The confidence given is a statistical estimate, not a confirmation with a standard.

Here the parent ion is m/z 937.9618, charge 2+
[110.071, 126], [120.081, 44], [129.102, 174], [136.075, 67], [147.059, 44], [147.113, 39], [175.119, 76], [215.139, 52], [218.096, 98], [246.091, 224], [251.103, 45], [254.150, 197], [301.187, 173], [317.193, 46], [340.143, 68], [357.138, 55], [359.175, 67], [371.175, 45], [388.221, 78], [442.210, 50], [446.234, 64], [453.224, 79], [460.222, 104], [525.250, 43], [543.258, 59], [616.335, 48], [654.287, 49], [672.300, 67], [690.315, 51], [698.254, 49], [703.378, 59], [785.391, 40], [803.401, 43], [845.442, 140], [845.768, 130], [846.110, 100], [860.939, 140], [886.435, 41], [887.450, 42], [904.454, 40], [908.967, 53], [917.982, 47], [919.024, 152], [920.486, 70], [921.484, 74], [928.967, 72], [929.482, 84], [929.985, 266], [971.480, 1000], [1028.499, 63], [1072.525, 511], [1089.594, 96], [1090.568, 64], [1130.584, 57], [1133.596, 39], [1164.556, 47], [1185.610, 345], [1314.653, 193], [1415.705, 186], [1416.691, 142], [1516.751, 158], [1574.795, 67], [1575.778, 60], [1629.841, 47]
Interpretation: AC(pam)LTTELTPEEAVEAAR - 75%; alternatively none of these - 25%
Measured neutral mass: 1873.909 Da
Peak labels:
ion	m/z
y1 +R	175.119
y3 +AA	317.193
y4 +E	446.234
y6 +AV	616.335
y9 +PEE	971.480
y10 +T	1072.525
y11 +L	1185.610
y12 +E	1314.653
y13 +T	1415.705
y14 +T	1516.751
y15 +L	1629.841
b2 +AC(pam)	246.091
b3 +L	359.175
b4 +T	460.222
b6 +TE	690.315
b7 +L	803.401
b8 +T	904.454
b4-H2O	442.210
b5-H2O	543.258
b6-H2O	672.300
b7-H2O	785.391
b8-H2O	886.435
a2	218.096
precursor-H2O++	928.967
internal LT	215.139

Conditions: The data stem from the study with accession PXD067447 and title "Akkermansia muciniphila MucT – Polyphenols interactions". Sample organism: Akkermansia muciniphila ATCC BAA-835. Experimental condition: strain: MucT (ATCC BAA-835); material: cells; medium: basal medium; treatment: vehicle control; time: 21 h. enzyme=trypsin. Spectra were acquired by HCD fragmentation; the instrument was Orbitrap Exploris 480.